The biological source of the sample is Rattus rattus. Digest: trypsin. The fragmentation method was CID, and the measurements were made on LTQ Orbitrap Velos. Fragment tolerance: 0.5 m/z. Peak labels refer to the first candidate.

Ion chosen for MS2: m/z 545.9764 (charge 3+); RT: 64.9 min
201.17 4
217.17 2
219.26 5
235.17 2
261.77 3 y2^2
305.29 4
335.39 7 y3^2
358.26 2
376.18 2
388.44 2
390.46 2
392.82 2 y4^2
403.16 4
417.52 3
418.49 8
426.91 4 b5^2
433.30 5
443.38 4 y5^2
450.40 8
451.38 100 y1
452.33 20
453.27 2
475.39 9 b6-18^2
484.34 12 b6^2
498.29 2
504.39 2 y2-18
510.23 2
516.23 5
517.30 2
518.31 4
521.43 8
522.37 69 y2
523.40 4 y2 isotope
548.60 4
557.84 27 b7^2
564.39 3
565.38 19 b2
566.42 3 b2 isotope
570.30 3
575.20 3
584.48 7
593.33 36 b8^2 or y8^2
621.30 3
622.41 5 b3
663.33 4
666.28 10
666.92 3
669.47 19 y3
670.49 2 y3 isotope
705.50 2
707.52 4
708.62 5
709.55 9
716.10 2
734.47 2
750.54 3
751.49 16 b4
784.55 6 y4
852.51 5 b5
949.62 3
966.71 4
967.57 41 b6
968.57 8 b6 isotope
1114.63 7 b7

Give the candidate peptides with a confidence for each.
1. (itraq8)-FLGETDFAK(itraq8) (0.99)

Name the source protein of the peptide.
CAP-Gly domain-containing linker protein 1 (Clip1, Q9JK25, Rattus norvegicus), residues 229 to 237 (shared; other genes: 1).

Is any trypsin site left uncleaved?
None.